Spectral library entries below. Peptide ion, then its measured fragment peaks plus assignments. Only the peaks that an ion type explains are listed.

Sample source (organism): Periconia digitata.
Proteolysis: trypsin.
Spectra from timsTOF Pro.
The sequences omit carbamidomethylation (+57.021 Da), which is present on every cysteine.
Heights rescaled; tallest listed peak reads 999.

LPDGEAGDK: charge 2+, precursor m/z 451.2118
- 386.160  13 y8-NH3++
- 399.145  10 int. PDGE
- 512.232  12 b5
- 519.232  35 y5
- 576.264  147 y6
- 640.283  11 b7
- 673.273  13 y7-H2O
- 674.265  25 y7-NH3
- 691.284  522 y7
- 770.324  55 y8-H2O
- 788.338  999 y8
- 901.414  221 prec
Posterior probability: 99%

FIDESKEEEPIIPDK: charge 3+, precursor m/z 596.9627
- 359.191  65 y3
- 397.722  11 y7-NH3++
- 472.273  25 y4
- 682.407  127 y6
- 821.408  88 y14++
- 940.483  28 y8
- 978.425  21 b8
- 1051.533  13 y9-H2O
- 1069.540  13 y9
- 1107.478  28 b9
- 1197.632  40 y10
- 1510.696  49 b13-NH3
- 1528.728  999 y13
Posterior probability: 99%

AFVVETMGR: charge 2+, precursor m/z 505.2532
- 318.176  42 b3
- 396.209  18 y7++
- 417.240  11 b4
- 447.197  10 y4-NH3
- 464.223  119 y4
- 575.255  34 y5-H2O
- 593.266  506 y5
- 674.316  23 y6-H2O
- 692.332  999 y6
- 773.392  16 y7-H2O
- 791.403  723 y7
- 938.468  20 y8
Posterior probability: 99%

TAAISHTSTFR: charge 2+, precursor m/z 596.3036
- 365.679  11 y6-H2O++
- 374.686  29 y6++
- 466.231  15 y8-NH3++
- 510.263  44 y4
- 581.300  24 b6
- 587.298  10 prec-H2O++
- 611.311  137 y5
- 730.357  15 y6-H2O
- 748.371  130 y6
- 817.396  16 y7-H2O
- 818.371  35 y7-NH3
- 835.402  271 y7
- 948.484  86 y8
- 1002.484  11 y9-NH3
- 1019.530  94 y9
- 1191.602  999 prec
Posterior probability: 99%